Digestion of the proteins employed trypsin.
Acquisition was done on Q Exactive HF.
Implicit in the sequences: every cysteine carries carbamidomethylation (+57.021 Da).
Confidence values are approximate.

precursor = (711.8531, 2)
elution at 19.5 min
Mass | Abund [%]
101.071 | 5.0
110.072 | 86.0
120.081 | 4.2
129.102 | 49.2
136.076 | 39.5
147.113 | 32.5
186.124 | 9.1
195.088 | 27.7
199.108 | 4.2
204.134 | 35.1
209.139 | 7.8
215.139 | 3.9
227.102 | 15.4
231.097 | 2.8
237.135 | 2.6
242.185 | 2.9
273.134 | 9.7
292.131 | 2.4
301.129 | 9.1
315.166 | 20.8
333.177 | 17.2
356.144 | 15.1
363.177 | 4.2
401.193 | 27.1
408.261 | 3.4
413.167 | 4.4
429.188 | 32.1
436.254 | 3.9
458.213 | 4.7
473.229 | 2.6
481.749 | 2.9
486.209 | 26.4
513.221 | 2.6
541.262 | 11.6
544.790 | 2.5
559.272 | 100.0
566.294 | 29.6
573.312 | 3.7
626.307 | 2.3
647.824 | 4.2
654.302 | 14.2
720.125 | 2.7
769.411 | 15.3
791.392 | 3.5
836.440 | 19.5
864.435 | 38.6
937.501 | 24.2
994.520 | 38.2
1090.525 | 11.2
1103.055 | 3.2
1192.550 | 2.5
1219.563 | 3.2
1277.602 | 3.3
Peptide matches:
1) GAYHGPAPIPEEGK: 0.99
Modified residues: none
Calculated mass: 1421.6939 Da
Error: -1.6 ppm
Matched intensity: 92%
Cleavages seen: 9 of 13
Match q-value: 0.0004
Observed mass: 1421.692 Da
Residues the ladder does not order: G1-A2, P6-A7, P8-I9, P10-E11
Annotated peaks: 101.071 is a2; 110.072 is imm. H; 129.102 is y1-H2O; 136.076 is imm. Y; 147.113 is y1; 186.124 is y2-H2O; 195.088 is internal HG; 199.108 is internal PE-CO; 204.134 is y2; 227.102 is internal PE; 273.134 is internal YH-CO; 292.131 is b3; 301.129 is internal YH; 315.166 is y3-H2O; 333.177 is y3; 356.144 is internal PEE; 363.177 is internal HGPA; 401.193 is a4; 413.167 is internal PEEG; 429.188 is b4; 458.213 is a5; 486.209 is b5; 541.262 is y5-H2O; 559.272 is y5; 566.294 is y11(2+); 626.307 is a7; 647.824 is y12(2+); 654.302 is b7; 769.411 is y7; 836.440 is a9; 864.435 is b9; 937.501 is y9; 994.520 is y10; 1090.525 is b11